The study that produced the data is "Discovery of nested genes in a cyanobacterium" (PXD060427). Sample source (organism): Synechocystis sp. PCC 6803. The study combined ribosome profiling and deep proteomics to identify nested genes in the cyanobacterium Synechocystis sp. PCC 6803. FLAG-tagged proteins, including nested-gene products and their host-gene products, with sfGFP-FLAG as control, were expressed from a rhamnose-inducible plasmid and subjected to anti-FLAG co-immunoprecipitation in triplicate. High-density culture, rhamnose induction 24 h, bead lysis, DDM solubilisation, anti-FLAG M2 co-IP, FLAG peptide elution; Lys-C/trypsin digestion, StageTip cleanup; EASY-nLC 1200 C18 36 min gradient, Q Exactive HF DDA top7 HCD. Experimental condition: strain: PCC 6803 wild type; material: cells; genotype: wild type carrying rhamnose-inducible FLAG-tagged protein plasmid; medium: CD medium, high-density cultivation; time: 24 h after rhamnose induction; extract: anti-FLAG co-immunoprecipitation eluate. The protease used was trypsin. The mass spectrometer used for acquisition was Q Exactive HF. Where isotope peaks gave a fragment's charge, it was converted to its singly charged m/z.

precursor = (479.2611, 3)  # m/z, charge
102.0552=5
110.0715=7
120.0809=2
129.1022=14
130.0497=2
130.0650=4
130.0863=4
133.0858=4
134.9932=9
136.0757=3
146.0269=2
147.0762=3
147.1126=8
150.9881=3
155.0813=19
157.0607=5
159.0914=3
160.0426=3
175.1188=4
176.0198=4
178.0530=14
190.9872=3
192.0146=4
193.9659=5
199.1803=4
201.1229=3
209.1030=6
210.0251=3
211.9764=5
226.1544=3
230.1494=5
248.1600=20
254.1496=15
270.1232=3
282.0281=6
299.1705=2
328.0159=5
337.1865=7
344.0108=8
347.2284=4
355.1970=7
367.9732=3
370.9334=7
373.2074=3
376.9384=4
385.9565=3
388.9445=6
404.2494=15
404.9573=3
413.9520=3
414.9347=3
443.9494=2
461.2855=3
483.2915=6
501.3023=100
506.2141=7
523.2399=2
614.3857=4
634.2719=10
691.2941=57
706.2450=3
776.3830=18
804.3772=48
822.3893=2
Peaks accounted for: 147.1126 is y1 +K | 248.1600 is y2 +T | 347.2284 is y3 +V | 404.2494 is y4 +G | 501.3023 is y5 +P | 614.3857 is y6 +L | 822.3893 is b7 | 129.1022 is y1-H2O | 130.0863 is y1-NH3 | 230.1494 is y2-H2O | 483.2915 is y5-H2O | 506.2141 is b4-H2O | 634.2719 is b5-H2O | 691.2941 is b6-H2O | 804.3772 is b7-H2O | 102.0552 is a1 | 155.0813 is internal-PG | 201.1229 is internal-VT | 209.1030 is internal-AH | 254.1496 is internal-PGV | 299.1705 is internal-QGL | 355.1970 is internal-PGVT | 523.2399 is internal-WAHQ | 110.0715 is imm H | 159.0914 is imm W
Candidate peptides:
1. EWAHQGLLPGVTK | 0.99
Bonds covered: 6 of 12 | From protein: Small ribosomal subunit protein uS14 (rpsN, P48944) | Location: 85-97 | Organism: Synechocystis sp. | Neutral mass: 1434.761 Da